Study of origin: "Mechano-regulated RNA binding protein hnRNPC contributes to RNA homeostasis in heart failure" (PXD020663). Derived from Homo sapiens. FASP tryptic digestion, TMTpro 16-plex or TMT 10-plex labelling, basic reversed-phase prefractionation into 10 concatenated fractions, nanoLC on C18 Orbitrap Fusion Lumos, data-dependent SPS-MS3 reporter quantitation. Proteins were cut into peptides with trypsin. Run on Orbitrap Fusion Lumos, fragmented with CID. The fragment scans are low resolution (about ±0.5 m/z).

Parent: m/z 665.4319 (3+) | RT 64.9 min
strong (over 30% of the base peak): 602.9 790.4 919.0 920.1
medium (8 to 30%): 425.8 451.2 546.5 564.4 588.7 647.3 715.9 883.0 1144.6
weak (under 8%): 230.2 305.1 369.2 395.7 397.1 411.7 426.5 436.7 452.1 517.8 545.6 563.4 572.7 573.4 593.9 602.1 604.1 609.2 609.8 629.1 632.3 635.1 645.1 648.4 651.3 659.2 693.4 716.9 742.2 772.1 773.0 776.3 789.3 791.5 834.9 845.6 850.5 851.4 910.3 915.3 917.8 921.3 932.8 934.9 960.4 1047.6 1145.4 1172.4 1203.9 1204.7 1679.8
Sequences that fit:
1. [TMTpro]-K[TMTpro]IPSGLPELK[TMTpro] (confident)
Elemental formula: C74[13C]21H163N15[15N]6O23 | Error: -0.9 ppm | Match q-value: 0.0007 | Protein match: Asporin (ASPN, Q9BXN1) | Residues: 303-312 | Organism: Homo sapiens | Measured neutral mass: 1993.274 Da
Labelled peaks:
602.9,b6++
790.4,y4
425.8,b2++
451.2,y1
715.9,b8++
546.5,b5++
564.4,y2
1144.6,y8
369.2,b1++
791.5,y4 iso1
651.3,b7++
517.8,b4++
1204.7,b6
693.4,y3
395.7,y4++
452.1,y1 iso1
572.7,y8++
850.5,b2
1047.6,y7
593.9,b6-H2O++